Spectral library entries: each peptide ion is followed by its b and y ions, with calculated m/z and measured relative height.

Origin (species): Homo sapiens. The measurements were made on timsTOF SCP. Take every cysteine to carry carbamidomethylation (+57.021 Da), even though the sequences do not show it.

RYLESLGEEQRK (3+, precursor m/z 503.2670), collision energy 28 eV
281.653   72 "b4^2", 320.172   46 "b2", 373.693   53 "y6^2", 431.272   58 "y3", 433.256   48 "b3", 560.315   59 "y4", 562.298   100 "b4", 649.330   46 "b5", 681.344   48 "b11^2", 689.358   33 "y5"
746.379   33 "y6", 762.414   23 "b6", 819.436   33 "b7"

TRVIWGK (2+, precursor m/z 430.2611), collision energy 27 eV
258.156   29 "b2", 357.224   55 "b3", 390.214   52 "y3", 470.309   100 "b4", 503.298   38 "y4", 602.366   61 "y5", 656.388   76 "b5", 713.409   95 "b6", 758.467   36 "y6"

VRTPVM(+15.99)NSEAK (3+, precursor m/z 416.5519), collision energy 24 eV
350.694   55 "b6^2", 357.224   39 "b3", 407.716   6 "b7^2", 434.225   41 "y4", 446.216   100 "y8^2", 548.267   43 "y5", 553.346   53 "b5", 574.790   44 "y10^2", 695.303   46 "y6", 700.381   38 "b6"
794.371   6 "y7"

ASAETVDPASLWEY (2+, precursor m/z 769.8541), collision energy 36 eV
311.124   48 "y2", 359.156   22 "b4", 460.204   41 "b5", 497.203   36 "y3", 559.272   45 "b6", 610.287   48 "y4", 674.299   30 "b7", 697.319   30 "y5", 771.352   51 "b8", 842.389   32 "b9"
865.409   100 "y7", 929.421   37 "b10", 980.436   36 "y8", 1042.505   37 "b11", 1357.627   53 "b13"

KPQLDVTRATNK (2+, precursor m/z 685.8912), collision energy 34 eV
354.214   81 "b3", 362.203   100 "y3", 433.241   42 "y4", 582.325   9 "b5", 681.393   99 "b6", 690.389   64 "y6", 789.458   18 "y7", 904.485   59 "y8", 1017.569   64 "y9", 1145.627   84 "y10"

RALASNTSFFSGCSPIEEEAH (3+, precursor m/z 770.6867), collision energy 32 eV
341.230   45 "b3", 356.156   68 "y3", 401.214   78 "b8^2", 412.267   42 "b4", 412.693   52 "y7^2", 456.209   48 "y8^2", 474.749   61 "b9^2", 485.199   53 "y4", 499.299   72 "b5", 536.224   94 "y9^2"
548.283   66 "b10^2", 564.735   78 "y10^2", 591.799   68 "b11^2", 608.251   85 "y11^2", 613.342   45 "b6", 614.242   36 "y5", 620.309   53 "b12^2", 681.785   31 "y12^2", 700.325   58 "b13^2", 714.389   37 "b7"
743.841   83 "b14^2", 755.319   31 "y13^2", 801.421   44 "b8", 824.378   100 "y7", 911.411   24 "y8", 948.490   87 "b9", 1071.441   43 "y9", 1095.558   65 "b10", 1128.463   60 "y10", 1215.495   41 "y11"
1399.642   6 "b13"

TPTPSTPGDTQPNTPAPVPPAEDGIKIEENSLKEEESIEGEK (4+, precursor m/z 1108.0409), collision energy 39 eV
585.288   33 "b6", 739.362   62 "b8", 810.884   100 "y14^2", 1083.495   64 "b11", 1335.653   79 "y24^2", 1433.714   58 "y26^2", 1517.759   15 "y28^2"